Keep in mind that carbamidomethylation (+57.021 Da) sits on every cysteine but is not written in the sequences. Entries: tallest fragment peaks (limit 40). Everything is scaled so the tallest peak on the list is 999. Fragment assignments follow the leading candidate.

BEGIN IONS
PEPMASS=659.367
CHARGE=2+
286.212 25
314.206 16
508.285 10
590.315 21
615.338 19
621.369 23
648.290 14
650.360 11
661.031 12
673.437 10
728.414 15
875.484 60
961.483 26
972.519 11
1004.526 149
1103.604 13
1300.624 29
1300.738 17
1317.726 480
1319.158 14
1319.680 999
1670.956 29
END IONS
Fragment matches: 615.34: y5, 728.41: y6 +I, 875.48: y7 +F, 1004.53: y8 +E, 314.21: b2 +K(hib)V, 590.32: b4 +EF, 961.48: b7 +IEE, 286.21: a2, 650.36: parent-H2O++, 1317.73: parent
First choice: K(hib)VEFIEELPK - fairly high, 90%
PTMs: hydroxyisobutyrylation on K1; Calculated mass: 1316.7228 Da; Observed mass: 1316.719 Da

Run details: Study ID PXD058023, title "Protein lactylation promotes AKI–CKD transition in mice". The sample was obtained from Mus musculus. Digestion was done with trypsin. Data were collected on timsTOF Pro. Where isotope peaks gave a fragment's charge, it was converted to its singly charged m/z.